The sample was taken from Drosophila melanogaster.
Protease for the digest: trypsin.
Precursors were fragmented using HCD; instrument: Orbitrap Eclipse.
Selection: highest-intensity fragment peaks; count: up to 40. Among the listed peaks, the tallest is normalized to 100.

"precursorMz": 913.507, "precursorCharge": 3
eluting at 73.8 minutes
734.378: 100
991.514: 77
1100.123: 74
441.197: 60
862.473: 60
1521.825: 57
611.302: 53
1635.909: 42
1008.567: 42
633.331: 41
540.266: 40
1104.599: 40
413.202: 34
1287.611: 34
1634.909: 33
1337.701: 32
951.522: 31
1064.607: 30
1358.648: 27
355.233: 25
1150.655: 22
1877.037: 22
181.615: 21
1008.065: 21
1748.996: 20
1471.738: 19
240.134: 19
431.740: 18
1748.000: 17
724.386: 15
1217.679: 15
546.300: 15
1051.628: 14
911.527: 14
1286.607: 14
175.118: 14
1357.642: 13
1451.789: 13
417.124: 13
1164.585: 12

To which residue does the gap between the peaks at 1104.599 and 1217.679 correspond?
The distance between the peaks is 113.080, which fits the residue mass of leucine or isoleucine (L/I), 113.084.

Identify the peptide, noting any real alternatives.
(-17.03)-QTDLVALLAARSDLAIIEKTSSANVR
Certainty: 0.99

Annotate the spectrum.
734.378 = y7, 991.514 = y9, 1100.123 = y21 2+, 441.197 = b4, 862.473 = y8, 1521.825 = b15, 611.302 = b6, 1635.909 = b16 iso1, 1008.567 = y19 2+ iso1, 633.331 = y6, 540.266 = b5, 1104.599 = y10, 413.202 = a4, 1634.909 = b16, 1337.701 = b13, 951.522 = y18 2+, 1064.607 = y20 2+, 1877.037 = b18, 1008.065 = y19 2+, 1748.996 = b17 iso1, 431.740 = y8 2+, 1748.000 = b17, 724.386 = b7, 1217.679 = y11, 546.300 = y5, 175.118 = y1